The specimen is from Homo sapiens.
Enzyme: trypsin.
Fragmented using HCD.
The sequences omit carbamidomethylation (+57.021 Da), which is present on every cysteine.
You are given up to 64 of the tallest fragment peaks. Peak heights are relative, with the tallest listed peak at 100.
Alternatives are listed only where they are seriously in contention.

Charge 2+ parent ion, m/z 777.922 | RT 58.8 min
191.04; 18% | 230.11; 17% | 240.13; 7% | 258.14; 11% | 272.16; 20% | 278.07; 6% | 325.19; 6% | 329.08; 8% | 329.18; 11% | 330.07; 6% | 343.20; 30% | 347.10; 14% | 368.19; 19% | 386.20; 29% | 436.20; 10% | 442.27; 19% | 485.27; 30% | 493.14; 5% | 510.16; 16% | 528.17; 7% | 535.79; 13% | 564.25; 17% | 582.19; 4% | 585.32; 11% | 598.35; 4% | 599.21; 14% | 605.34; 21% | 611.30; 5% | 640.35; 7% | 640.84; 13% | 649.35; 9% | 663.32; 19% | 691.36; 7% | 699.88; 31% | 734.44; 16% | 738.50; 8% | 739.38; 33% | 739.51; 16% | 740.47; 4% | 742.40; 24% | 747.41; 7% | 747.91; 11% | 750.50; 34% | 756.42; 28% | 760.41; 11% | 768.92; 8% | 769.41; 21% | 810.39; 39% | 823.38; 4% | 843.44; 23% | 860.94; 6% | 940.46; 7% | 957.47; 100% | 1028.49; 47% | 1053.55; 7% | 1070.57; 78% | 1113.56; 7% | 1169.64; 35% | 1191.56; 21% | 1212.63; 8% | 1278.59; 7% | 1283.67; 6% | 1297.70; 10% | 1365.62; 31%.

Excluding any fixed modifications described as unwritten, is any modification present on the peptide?
Yes, the following: carbamylation on the N-terminus.

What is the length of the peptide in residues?
13 amino acid residues.

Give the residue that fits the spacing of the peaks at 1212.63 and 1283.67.
The residue matching the gap of 71.04 is alanine (A), residue mass 71.04.

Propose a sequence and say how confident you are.
- (carb)-LTQVLNTHYVAPR (confidence 0.99)

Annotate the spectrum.
int. TQV 329.18, b3-H2O 368.19, b3 386.20, y4 442.27, b4 485.27, y9++ 535.79, y10++ 585.32, b5 598.35, y5 605.34, y11-H2O++ 640.35, y11-NH3++ 640.84, y11++ 649.35, y12-NH3++ 691.36, y12++ 699.88, y6 742.40, parent-H2O++ 768.92, parent-NH3++ 769.41, y7 843.44, y8-NH3 940.46, y9-NH3 1053.55, y9 1070.57, b9 1113.56, y10 1169.64, b10 1212.63, b11 1283.67, y11 1297.70

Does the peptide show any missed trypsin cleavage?
None were missed.

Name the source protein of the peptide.
SWI/SNF-related matrix-associated actin-dependent regulator of chromatin subfamily A member 2 (SMARCA2, P51531), residues 863 to 875 (shared; other genes: 1).

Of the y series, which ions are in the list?
y4, y5, y6, y7, y9, y10, y11 and y12.